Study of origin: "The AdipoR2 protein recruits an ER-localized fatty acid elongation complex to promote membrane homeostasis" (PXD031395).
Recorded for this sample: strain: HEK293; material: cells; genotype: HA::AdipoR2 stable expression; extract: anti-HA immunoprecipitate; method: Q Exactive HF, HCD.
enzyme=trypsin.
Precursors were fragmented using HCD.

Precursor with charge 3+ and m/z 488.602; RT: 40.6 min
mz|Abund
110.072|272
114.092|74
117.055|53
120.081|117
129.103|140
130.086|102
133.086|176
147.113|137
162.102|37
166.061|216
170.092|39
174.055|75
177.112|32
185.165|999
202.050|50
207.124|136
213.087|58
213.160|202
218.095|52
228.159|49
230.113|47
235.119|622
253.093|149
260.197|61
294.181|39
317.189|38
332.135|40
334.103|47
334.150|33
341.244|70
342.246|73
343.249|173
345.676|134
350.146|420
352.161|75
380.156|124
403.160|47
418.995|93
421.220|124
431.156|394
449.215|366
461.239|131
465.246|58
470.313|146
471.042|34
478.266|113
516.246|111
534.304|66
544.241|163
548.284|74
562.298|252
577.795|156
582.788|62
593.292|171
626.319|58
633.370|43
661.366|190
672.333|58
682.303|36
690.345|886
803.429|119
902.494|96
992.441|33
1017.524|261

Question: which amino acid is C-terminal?
Lysine, K.

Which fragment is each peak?
y1 at 147.113 | y2 at 260.197 | y3 at 478.266 | y4 at 593.292 | y5 at 690.345 | y5++ at 345.676 | y6 at 803.429 | y7 at 902.494 | y8 at 1017.524 | y9++ at 577.795 | y10++ at 626.319 | b2 at 213.160 | b5 at 562.298 | b6 at 661.366 | y1-H2O at 129.103 | y1-NH3 at 130.086 | y3-NH3 at 461.239 | y5-H2O at 672.333 | a2 at 185.165 | a5 at 534.304 | a6 at 633.370 | internal-PH-CO at 207.124 | internal-PD at 213.087 | internal-PH at 235.119 | internal-HD at 253.093 | internal-DW(diox) at 334.103 | internal-PHD at 350.146 | internal-HDV at 352.161 | internal-PDW(diox) at 431.156 | internal-PHDV at 449.215 | internal-HDVL at 465.246 | internal-LPDW(diox) at 544.241 | imm H at 110.072

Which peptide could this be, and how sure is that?
VIPHDVLPDW(diox)LK (probable)

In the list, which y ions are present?
y1, y2, y3, y4, y5, y6, y7, y8, y9 and y10.

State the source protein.
Adiponectin receptor protein 2 (ADIPOR2, Q86V24, Homo sapiens), residues 105 to 116.

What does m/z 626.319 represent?
m/z 626.319 is labelled y10++, which refers to the last 10 residues (PHDVLPDWLK), charge 2+.

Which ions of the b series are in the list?
b2, b5 and b6.